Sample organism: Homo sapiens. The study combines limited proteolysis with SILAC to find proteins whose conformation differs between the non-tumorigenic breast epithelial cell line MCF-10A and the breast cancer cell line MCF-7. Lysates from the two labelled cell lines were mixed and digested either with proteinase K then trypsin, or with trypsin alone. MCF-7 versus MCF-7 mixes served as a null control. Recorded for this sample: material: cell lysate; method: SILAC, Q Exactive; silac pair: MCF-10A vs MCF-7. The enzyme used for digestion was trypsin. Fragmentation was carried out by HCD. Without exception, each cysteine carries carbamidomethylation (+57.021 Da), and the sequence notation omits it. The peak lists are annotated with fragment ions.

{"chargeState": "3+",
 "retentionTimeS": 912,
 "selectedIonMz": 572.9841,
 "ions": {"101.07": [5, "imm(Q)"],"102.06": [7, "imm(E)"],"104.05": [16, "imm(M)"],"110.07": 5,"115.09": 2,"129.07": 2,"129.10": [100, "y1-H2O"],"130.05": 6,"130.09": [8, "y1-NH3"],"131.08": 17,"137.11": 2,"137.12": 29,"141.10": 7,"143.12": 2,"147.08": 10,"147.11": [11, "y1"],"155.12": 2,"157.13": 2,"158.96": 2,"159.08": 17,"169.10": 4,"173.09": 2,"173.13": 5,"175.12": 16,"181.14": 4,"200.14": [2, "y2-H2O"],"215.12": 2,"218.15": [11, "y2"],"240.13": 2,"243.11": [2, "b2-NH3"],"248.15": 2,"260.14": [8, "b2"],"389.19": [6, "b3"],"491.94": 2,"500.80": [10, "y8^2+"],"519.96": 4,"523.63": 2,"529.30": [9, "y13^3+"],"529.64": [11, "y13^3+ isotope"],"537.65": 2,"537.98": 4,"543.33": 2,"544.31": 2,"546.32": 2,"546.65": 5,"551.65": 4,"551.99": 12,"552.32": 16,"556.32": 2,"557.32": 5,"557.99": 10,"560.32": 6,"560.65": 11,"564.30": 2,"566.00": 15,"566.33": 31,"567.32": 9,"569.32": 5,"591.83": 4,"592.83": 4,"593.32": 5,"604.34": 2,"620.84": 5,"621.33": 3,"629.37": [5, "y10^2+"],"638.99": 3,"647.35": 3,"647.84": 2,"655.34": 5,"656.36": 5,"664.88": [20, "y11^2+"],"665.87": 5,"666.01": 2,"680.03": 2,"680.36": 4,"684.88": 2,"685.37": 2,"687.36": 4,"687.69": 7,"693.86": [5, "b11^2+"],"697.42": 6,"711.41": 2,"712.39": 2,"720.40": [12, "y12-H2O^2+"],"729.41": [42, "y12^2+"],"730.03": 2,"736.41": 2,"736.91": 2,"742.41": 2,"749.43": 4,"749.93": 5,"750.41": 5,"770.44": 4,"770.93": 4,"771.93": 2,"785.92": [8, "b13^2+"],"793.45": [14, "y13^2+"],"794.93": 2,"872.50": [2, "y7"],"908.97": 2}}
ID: MKEAKEKRQEQIAK
ID confidence: high
Mods: none; Elemental formula: C72H129N23O23S; Theoretical neutral mass: 1715.9352 Da; Taxon: Homo sapiens; Neutral mass: 1715.930 Da